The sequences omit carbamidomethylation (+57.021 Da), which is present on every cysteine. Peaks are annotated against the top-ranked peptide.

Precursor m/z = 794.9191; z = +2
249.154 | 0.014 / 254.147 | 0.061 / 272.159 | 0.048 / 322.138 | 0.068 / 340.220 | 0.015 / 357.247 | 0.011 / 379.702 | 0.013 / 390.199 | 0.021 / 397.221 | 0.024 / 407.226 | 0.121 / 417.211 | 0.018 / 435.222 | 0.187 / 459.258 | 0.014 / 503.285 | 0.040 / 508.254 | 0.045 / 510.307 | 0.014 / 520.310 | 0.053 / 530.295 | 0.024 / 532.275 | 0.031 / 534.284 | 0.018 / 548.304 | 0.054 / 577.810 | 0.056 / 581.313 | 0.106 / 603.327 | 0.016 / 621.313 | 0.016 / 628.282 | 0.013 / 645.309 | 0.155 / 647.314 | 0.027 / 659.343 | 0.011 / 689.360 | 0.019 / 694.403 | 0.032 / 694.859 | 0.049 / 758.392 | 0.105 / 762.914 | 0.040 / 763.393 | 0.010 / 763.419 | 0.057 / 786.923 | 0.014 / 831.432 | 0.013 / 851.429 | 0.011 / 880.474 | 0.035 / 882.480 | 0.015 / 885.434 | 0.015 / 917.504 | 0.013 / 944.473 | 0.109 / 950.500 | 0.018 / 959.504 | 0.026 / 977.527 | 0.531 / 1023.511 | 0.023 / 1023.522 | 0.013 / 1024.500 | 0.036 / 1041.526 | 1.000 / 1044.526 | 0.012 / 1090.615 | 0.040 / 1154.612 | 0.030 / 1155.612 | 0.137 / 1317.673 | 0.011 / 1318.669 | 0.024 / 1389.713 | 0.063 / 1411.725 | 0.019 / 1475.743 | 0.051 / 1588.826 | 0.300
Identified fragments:
ion	m/z
y4	508.25
y5	645.31
y6	758.39
y6^2	379.70
y7	944.47
y8	1041.53
y9	1154.61
y9^2	577.81
y10	1317.67
y10^2	659.34
y11^2	694.86
y12	1475.74
b3	272.16
b4	435.22
b5	548.30
b7	831.43
y5-64	581.31
y5-17	628.28
y7-64	880.47
y8-64	977.53
y8-18	1023.52
y8-17	1024.50
y9-64	1090.62
b3-18	254.15
b4-18	417.21
b5-18	530.30
a4	407.23
a5	520.31
parent-64^2	762.91
parent	1588.83
internal SAY	322.14
internal LPW	397.22
internal LPWI	510.31
internal PWIH	534.28
internal PWIHS	621.31
parent-64^2 13C	763.42
Rank 1: ISAYLPWIHSVM[Oxidation]R
Match confidence: 99%
Modifications: oxidation on M12 | Mass error: +0.3 ppm | Residues whose order the peaks leave open: S10-R13

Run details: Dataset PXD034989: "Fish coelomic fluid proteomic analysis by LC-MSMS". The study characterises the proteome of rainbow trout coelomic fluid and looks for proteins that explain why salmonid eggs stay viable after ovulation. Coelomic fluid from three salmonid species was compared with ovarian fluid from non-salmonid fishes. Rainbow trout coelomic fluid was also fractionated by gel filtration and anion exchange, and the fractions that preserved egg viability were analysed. For digestion, trypsin was used. Spectrometer: timsTOF Pro.